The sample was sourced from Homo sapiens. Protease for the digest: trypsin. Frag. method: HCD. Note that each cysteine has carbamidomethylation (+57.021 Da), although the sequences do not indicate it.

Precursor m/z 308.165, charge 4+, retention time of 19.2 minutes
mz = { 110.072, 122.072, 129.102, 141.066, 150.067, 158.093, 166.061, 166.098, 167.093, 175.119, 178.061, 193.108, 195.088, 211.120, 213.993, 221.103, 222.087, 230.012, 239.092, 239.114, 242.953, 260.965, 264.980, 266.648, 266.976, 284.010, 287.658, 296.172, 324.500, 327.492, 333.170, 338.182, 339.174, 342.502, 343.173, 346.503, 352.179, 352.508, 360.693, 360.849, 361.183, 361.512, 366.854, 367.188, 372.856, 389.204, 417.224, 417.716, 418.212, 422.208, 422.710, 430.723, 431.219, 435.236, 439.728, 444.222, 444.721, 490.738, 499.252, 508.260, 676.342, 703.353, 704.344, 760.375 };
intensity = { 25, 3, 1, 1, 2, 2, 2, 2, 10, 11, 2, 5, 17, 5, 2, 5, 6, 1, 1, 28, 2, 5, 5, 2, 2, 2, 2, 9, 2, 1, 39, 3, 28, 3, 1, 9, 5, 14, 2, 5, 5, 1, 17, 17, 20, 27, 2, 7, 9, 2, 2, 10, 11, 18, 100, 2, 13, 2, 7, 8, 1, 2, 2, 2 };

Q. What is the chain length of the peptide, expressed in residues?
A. 10 amino acid residues.

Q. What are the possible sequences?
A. LTHTGERPYR - secure, 99%

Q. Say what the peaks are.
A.
ion	m/z
y1	175.119
y2	338.182
y3	435.236
y4^2	296.172
y5^2	360.693
y6^2	389.204
y7^2	439.728
y8^2	508.260
y8^3	339.174
y9^3	372.856
y1-NH3	158.093
y3-H2O	417.224
y3-NH3	418.212
y4-NH3^2	287.658
y5-NH3	703.353
y5-NH3^2	352.179
y6-NH3	760.375
y7-H2O^2	430.723
y7-NH3^2	431.219
y8-H2O^2	499.252
internal-TH-CO	211.120
internal-TH-H2O	221.103
internal-TH	239.114
internal-GER	343.173
internal-TGER	444.222
immonium H	110.072